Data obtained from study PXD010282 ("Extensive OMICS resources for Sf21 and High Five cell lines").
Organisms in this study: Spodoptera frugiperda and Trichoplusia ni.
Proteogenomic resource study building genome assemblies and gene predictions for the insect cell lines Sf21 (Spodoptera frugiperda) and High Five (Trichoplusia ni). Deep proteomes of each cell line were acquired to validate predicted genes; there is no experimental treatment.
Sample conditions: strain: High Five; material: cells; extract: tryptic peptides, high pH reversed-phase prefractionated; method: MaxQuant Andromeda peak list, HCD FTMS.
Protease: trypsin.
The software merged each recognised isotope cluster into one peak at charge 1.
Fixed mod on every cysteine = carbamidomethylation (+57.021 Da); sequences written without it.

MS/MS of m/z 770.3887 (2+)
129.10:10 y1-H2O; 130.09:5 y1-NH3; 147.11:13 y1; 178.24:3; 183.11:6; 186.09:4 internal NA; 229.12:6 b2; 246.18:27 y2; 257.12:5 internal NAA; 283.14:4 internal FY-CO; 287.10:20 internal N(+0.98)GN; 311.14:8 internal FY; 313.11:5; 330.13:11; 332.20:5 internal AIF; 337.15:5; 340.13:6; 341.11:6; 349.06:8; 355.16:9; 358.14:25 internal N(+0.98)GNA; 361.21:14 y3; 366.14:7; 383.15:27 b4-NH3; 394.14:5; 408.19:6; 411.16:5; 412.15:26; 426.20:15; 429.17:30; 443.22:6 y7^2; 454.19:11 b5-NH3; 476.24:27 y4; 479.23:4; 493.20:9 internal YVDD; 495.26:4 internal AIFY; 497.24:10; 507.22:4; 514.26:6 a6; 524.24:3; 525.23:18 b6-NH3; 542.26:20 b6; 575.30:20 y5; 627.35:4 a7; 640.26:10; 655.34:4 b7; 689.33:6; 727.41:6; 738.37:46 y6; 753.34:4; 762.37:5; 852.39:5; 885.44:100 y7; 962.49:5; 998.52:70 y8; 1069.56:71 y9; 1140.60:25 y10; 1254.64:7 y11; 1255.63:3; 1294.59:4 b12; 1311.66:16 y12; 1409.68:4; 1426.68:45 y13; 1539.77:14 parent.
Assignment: IN(+0.98)GNAAIFYVDDVK
Certainty: 0.99
Also possible: none
Mods: deamidation on N2
Molecular formula: C70H106N16O23
Theoretical neutral mass: 1538.7617 Da
Mass error: +0.8 ppm
Bond coverage: 13 of 13
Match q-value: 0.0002
Protein: Nuclear RNA export factor 1 (LOC113495664, A0A7E5VQ76)
Observed mass: 1538.763 Da
Stretches of unproven order: none